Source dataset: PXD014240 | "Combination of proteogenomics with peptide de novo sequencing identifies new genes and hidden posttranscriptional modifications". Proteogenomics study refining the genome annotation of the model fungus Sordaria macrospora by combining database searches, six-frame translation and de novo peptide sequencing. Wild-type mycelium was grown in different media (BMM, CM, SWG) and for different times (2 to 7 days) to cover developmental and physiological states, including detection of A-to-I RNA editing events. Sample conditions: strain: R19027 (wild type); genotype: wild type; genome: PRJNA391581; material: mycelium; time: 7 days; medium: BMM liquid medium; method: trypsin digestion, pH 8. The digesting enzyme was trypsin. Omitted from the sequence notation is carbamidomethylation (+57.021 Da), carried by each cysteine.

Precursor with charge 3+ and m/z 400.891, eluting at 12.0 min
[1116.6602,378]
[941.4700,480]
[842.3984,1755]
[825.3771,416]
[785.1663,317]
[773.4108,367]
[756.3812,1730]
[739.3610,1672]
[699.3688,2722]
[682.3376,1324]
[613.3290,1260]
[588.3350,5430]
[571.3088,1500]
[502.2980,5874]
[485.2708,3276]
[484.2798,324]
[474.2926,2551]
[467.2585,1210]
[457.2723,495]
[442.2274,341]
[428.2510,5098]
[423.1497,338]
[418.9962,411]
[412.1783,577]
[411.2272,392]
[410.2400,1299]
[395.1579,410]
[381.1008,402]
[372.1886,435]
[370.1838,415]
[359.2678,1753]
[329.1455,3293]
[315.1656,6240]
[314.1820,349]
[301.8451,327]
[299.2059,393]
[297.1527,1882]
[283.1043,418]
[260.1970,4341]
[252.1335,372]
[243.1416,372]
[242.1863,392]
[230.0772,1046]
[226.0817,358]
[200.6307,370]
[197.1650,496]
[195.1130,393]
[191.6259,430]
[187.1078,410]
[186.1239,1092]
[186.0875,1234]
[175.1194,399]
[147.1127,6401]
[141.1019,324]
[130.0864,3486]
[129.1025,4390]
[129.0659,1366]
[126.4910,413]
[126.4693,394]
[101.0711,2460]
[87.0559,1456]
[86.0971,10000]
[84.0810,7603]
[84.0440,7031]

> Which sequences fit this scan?
1. KGELGQNDVIK 99%

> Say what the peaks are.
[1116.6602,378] [none]
[941.4700,480] [b(9)]
[842.3984,1755] [b(8)]
[825.3771,416] [b(8)-NH3]
[785.1663,317] [none]
[773.4108,367] [y(7)]
[756.3812,1730] [y(7)-NH3]
[739.3610,1672] [none]
[699.3688,2722] [y(6)-NH3]
[682.3376,1324] [none]
[613.3290,1260] [b(6)]
[588.3350,5430] [y(5)]
[571.3088,1500] [y(5)-NH3]
[502.2980,5874] [none]
[485.2708,3276] [b(5)]
[484.2798,324] [none]
[474.2926,2551] [y(4)]
[467.2585,1210] [b(5)-H2O]
[457.2723,495] [none]
[442.2274,341] [internal NDVI]
[428.2510,5098] [b(4)]
[423.1497,338] [none]
[418.9962,411] [none]
[412.1783,577] [none]
[411.2272,392] [b(4)-NH3]
[410.2400,1299] [b(4)-H2O]
[395.1579,410] [none]
[381.1008,402] [none]
[372.1886,435] [none]
[370.1838,415] [none]
[359.2678,1753] [y(3)]
[329.1455,3293] [internal NDV]
[315.1656,6240] [b(3)]
[314.1820,349] [none]
[301.8451,327] [none]
[299.2059,393] [none]
[297.1527,1882] [b(3)-H2O]
[283.1043,418] [none]
[260.1970,4341] [y(2)]
[252.1335,372] [none]
[243.1416,372] [b(5)²⁺]
[242.1863,392] [y(2)-H2O]
[230.0772,1046] [internal ND]
[226.0817,358] [none]
[200.6307,370] [none]
[197.1650,496] [none]
[195.1130,393] [none]
[191.6259,430] [none]
[187.1078,410] [none]
[186.1239,1092] [b(2)]
[186.0875,1234] [internal GQ]
[175.1194,399] [none]
[147.1127,6401] [y(1)]
[141.1019,324] [none]
[130.0864,3486] [y(1)-NH3]
[129.1025,4390] [y(1)-H2O]
[129.0659,1366] [none]
[126.4910,413] [none]
[126.4693,394] [none]
[101.0711,2460] [Imm-Q]
[87.0559,1456] [Imm-N]
[86.0971,10000] [Imm-L/I]
[84.0810,7603] [Imm-K-NH3]
[84.0440,7031] [Imm-E-H2O]

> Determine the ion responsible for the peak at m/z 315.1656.
That peak, m/z 315.1656, is b(3): the first 3 residues (KGE), charge 1+.

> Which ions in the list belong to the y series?
y1, y2, y3, y4, y5 and y7.